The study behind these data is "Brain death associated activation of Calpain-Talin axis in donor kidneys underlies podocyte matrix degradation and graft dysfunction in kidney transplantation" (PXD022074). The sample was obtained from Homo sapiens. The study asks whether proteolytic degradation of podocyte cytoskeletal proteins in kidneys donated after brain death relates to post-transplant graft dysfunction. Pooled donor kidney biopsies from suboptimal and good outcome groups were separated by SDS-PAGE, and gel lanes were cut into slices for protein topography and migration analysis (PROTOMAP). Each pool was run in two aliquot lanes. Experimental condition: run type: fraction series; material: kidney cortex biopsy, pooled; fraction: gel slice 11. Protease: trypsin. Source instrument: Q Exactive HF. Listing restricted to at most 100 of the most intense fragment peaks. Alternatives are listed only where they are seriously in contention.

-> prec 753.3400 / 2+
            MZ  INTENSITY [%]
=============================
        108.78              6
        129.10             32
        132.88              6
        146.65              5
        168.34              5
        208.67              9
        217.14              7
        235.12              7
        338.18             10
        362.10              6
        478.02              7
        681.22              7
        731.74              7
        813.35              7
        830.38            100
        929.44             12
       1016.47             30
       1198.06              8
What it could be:
* MDDKSVPHEEYR [0.90]
PTMs: none
Calculated monoisotopic mass: 1504.6616 Da
Precursor error: +2.5 ppm
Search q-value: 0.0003
Protein match: Myelin expression factor 2 (MYEF2, Q9P2K5)
Location: 307-318
Protein's organism: Homo sapiens
Stretches of unproven order: M1-D3, P7-E10, Y11-R12
Peak assignments:
* 338.18 = y2
* 830.38 = y6
* 929.44 = y7
* 1016.47 = y8
* 362.10 = b3
* 813.35 = y6-NH3
* 235.12 = internal-PH